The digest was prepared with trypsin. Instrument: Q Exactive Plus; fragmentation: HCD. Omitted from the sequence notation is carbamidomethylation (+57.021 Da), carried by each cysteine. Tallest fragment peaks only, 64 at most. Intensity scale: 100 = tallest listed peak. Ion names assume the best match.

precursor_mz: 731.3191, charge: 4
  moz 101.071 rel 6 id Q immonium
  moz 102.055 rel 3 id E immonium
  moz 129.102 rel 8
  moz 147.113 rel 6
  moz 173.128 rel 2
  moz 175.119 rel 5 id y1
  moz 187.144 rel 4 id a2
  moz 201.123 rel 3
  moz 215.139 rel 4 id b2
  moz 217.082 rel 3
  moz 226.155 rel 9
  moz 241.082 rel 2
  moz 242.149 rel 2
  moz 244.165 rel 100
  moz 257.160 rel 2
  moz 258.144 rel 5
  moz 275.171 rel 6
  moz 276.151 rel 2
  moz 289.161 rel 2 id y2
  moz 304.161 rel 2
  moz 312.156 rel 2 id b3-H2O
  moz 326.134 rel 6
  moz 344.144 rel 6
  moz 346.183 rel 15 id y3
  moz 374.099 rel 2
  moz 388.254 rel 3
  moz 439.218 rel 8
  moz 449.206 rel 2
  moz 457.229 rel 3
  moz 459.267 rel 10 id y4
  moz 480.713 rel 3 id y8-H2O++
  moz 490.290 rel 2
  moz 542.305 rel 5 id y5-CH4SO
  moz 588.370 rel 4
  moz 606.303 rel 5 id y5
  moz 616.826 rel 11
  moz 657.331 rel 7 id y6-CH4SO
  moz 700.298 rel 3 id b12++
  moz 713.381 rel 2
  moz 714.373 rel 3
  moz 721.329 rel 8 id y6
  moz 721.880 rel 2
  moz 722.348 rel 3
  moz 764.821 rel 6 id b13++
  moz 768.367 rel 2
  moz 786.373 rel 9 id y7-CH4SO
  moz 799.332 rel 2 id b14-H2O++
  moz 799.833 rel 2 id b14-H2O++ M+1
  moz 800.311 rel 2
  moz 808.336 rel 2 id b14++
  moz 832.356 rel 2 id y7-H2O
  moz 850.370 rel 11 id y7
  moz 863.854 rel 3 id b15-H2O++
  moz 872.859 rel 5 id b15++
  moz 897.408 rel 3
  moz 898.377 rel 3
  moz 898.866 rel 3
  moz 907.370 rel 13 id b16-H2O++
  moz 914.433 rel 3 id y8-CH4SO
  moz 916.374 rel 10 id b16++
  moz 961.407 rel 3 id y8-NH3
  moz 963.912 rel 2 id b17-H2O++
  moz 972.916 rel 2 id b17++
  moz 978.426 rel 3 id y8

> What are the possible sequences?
{"LTDTSKDEENHEESESLQEDM[Oxidation]LGNR": 0.99}

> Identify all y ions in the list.
y1, y2, y3, y4, y5, y6, y7 and y8.